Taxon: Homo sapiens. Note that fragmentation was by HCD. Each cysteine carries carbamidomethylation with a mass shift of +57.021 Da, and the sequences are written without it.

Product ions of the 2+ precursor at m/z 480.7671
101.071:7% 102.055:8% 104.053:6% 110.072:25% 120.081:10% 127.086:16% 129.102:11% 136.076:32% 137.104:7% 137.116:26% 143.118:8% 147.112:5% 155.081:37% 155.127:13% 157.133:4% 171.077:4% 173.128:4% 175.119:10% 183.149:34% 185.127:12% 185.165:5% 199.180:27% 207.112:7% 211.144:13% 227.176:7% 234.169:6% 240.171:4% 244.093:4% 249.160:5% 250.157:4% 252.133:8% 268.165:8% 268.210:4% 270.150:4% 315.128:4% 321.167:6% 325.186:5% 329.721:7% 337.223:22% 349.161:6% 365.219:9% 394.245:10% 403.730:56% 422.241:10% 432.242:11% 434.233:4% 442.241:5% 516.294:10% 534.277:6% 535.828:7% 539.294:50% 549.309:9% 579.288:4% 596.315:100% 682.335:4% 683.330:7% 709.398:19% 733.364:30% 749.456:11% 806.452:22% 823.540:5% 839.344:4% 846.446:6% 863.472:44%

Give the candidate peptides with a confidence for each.
PGPLGPHGTK (confidence 0.99)

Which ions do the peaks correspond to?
[(596.315, "y6"), (403.730, "y8 2+"), (539.294, "y5"), (863.472, "y9"), (155.081, "b2"), (183.149, "int(PL-CO)"), (110.072, "immonium H"), (337.223, "a4"), (806.452, "y8"), (709.398, "y7"), (127.086, "a2"), (211.144, "int(PL)"), (129.102, "y1-H2O"), (432.242, "y9 2+"), (394.245, "a5"), (422.241, "b5"), (365.219, "b4"), (268.165, "int(GPL)"), (252.133, "b3"), (349.161, "int(GPHG)"), (846.446, "y9-NH3"), (325.186, "int(GPLG)"), (147.112, "y1"), (442.241, "y4"), (270.150, "y5 2+"), (579.288, "y6-NH3")]

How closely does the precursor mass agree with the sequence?
Calculated m/z 480.7667 implies an error of +0.8 ppm.

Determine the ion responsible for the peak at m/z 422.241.
Peak at m/z 422.241, assigned b5: the first 5 residues (PGPLG), charge 1+.